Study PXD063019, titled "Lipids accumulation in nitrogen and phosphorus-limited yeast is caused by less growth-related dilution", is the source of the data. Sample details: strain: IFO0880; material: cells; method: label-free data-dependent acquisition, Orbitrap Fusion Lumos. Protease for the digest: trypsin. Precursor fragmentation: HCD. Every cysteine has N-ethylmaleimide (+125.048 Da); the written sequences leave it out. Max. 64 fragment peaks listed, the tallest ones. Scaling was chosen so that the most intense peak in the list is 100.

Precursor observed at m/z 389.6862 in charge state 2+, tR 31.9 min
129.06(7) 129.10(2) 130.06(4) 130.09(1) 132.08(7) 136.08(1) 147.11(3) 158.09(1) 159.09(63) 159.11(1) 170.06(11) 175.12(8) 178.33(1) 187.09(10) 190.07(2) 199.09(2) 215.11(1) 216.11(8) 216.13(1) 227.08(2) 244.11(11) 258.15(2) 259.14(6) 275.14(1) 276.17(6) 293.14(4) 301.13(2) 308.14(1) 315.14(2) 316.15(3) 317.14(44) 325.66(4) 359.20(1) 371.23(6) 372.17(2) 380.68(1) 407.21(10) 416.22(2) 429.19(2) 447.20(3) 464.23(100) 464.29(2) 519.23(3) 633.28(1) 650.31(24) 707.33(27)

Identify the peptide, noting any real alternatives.
AGWGMTR, very high, 99%

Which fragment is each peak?
y1 175.12
y2 276.17
y3 407.21
y4 464.23
y5 650.31
y5²⁺ 325.66
y6 707.33
b2 129.06
b3 315.14
b4 372.17
y1-NH3 158.09
y2-H2O 258.15
y2-NH3 259.14
y4-NH3 447.20
y5-NH3 633.28
y5-NH3²⁺ 317.14
precursor-H2O²⁺ 380.68
int GW-CO 216.11
int GW 244.11
int GWG 301.13
immonium W 159.09